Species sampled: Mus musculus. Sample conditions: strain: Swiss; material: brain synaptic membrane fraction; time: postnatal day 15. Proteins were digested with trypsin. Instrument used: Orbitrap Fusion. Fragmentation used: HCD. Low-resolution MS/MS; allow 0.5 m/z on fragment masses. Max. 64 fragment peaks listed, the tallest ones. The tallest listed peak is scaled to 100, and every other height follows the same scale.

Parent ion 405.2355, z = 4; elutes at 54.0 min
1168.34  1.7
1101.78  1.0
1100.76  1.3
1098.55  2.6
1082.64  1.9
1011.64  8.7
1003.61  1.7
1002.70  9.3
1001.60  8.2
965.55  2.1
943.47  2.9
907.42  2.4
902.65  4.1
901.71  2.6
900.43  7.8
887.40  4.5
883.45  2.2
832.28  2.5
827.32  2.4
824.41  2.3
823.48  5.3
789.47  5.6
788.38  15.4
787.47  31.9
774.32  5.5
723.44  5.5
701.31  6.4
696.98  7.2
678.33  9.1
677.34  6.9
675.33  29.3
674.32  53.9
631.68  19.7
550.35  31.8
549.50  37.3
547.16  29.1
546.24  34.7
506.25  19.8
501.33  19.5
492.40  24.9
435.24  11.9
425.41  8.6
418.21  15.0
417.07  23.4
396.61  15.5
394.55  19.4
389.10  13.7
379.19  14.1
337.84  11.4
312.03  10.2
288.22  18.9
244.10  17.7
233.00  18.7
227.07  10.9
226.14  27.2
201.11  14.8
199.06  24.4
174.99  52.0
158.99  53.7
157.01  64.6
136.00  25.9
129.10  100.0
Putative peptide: LDKYPTLLKELER - near certain, 99%
Explained intensity: 46% | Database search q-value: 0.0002 | Species: Mus musculus
Annotated peaks: {"157.01": "y1-H2O", "674.32": "y5", "174.99": "y1", "549.50": "y9 2+", "546.24": "y4", "787.47": "y6", "675.33": "y5 iso1", "136.00": "imm(Y)", "417.07": "y3", "631.68": "y10 2+", "501.33": "y8 2+", "394.55": "y6 2+", "788.38": "y6 iso1", "201.11": "a2", "337.84": "y5 2+", "1001.60": "y8", "900.43": "y7", "701.31": "b6-NH3", "1098.55": "y9", "883.45": "y7-NH3"}